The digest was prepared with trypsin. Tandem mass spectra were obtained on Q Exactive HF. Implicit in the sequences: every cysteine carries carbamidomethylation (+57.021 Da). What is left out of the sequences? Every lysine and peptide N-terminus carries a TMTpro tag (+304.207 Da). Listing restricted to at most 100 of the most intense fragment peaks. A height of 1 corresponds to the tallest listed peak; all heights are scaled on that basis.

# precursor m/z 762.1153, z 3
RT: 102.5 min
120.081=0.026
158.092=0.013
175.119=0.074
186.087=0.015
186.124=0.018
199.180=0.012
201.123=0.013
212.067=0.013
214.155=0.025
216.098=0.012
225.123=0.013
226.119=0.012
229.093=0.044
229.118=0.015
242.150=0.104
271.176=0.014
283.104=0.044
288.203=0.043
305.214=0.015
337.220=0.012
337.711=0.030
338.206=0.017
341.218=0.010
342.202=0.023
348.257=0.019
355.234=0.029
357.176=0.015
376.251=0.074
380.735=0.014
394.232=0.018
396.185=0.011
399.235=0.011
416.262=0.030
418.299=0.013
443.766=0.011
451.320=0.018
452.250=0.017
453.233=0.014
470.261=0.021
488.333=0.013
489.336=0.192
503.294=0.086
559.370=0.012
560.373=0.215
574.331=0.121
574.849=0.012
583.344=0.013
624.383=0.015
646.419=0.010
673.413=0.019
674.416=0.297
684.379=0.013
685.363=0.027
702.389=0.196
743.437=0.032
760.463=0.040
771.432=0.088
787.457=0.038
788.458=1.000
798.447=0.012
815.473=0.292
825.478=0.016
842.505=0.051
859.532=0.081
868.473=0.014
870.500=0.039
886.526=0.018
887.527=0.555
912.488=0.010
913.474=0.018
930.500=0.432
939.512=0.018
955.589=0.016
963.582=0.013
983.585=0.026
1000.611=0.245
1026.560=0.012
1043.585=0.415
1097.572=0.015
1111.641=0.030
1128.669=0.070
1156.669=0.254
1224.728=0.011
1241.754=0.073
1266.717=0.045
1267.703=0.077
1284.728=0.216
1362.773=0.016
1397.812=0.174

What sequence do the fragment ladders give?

Taking the precursor at m/z 762.1153 with its charge of 3+, we get a neutral mass of 2283.324 Da.

The y-ion series, read from the C-terminus, with a start of 19.018 (water plus a proton):
y1 175.119: +156.101 = R
y2 288.203: +113.084 = L/I
y3 416.262: +128.059 = Q
y4 503.294: +87.032 = S
y5 574.331: +71.037 = A
y6 702.389: +128.058 = Q
y7 815.473: +113.084 = L/I
y8 930.500: +115.027 = D
y9 1043.585: +113.085 = L/I
y10 1156.669: +113.084 = L/I
y11 1284.728: +128.059 = Q
y12 1397.812: +113.084 = L/I
Step from the final y ion to the whole peptide (MH+): 886.52 = an open gap

b ions: N-terminus first, starting mass one proton (1.007):
b1 376.251: +375.244 = A with the terminal +304.21
b2 489.336: +113.085 = L/I
b3 560.373: +71.037 = A
b4 674.416: +114.043 = N
b5 788.458: +114.042 = N
b6 887.527: +99.069 = V
b7 1000.611: +113.084 = L/I
b8 1128.669: +128.058 = Q
b9 1241.754: +113.085 = L/I

Answer: the peptide is ALANNVLQLLDIQASQLR, with calculated mass 2283.324 Da. Caveat: nothing in these steps tells L from I.

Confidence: 0.99
What each peak is: y1-NH3+ at 158.092, y1+ at 175.119, internal AN at 186.087, internal LD-CO at 201.123, internal LQ-CO at 214.155, internal SQ at 216.098, internal NN at 229.093, internal LD at 229.118, internal LQ at 242.150, y2-NH3+ at 271.176, y2+ at 288.203, whole tag at 305.214, internal VLQ at 341.218, internal LLD at 342.202, a1+ at 348.257, internal LQL at 355.234, internal DIQ at 357.176, b1+ at 376.251, y3-NH3+ at 399.235, y3+ at 416.262, internal QLLD at 470.261, b2+ at 489.336, y4+ at 503.294, b3+ at 560.373, y5+ at 574.331, a4+ at 646.419, b4+ at 674.416, y6-H2O+ at 684.379, y6-NH3+ at 685.363, y6+ at 702.389, a5+ at 760.463, b5-NH3+ at 771.432, b5+ at 788.458, y7-NH3+ at 798.447, y7+ at 815.473, a6+ at 859.532, b6-NH3+ at 870.500, b6+ at 887.527, y8-H2O+ at 912.488, y8-NH3+ at 913.474, y8+ at 930.500, b7-NH3+ at 983.585, b7+ at 1000.611, y9-NH3+ at 1026.560, y9+ at 1043.585, b8-NH3+ at 1111.641, b8+ at 1128.669, y10+ at 1156.669, b9-NH3+ at 1224.728, b9+ at 1241.754, y11-H2O+ at 1266.717, y11-NH3+ at 1267.703, y11+ at 1284.728, y12+ at 1397.812